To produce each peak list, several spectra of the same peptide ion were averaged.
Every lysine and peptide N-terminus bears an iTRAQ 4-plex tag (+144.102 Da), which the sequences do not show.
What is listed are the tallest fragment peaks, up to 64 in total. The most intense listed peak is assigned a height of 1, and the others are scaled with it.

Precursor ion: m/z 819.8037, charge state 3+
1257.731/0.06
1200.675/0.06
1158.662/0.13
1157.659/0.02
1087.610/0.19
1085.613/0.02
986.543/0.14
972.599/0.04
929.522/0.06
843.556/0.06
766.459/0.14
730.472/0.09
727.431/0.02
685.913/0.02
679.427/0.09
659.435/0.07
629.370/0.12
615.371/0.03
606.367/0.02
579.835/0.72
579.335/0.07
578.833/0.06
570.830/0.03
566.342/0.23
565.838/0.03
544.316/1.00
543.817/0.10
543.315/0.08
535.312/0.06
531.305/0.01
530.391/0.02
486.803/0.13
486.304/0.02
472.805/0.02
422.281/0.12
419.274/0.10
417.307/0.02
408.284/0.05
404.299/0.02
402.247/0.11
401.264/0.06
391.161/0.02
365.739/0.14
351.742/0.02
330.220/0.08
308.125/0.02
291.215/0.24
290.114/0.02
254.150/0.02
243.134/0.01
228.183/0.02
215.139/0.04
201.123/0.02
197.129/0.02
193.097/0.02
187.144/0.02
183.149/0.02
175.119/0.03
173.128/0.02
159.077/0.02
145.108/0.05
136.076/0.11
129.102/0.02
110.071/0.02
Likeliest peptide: KLEALEDAVLTGYSLFQK
Confidence: confident, 99%
Monoisotopic mass: 2456.3892 Da
Intensity explained: 83%
Source protein: Merozoite surface protein 1 (MSP1, Q8I0U8)
Position in protein: 31-48
Species: Plasmodium falciparum
Order not fixed by the main ion series: none
Annotation: b7++ at 544.316, b8++ at 579.835, y1+ at 291.215, y3+ at 566.342, y7+ at 986.543, b4++ at 365.739, y5+ at 766.459, b6++ at 486.803, b8+ at 1158.662, b9++ at 629.370, b5++ at 422.281, y2-NH3+ at 402.247, imm Y at 136.076, y2+ at 419.274, b4+ at 730.472, y4+ at 679.427, b3++ at 330.220, b3+ at 659.435, y9+ at 1200.675, b5+ at 843.556, b9+ at 1257.731, b7-H2O++ at 535.312, y2-H2O+ at 401.264, y6+ at 929.522, cleaved tag at 145.108, b6+ at 972.599, internal LT at 215.139, b8-H2O++ at 570.830, b11-H2O++ at 727.431, b10++ at 685.913, internal SL at 201.123, internal GYS at 308.125, b1+ at 417.307, internal GYS-H2O at 290.114, b2+ at 530.391, internal LT-CO at 187.144, internal LT-H2O at 197.129, internal TG at 159.077, internal SL-CO at 173.128, internal LE at 243.134

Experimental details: The sample analysed here came from Plasmodium falciparum. Ions fragmented via HCD.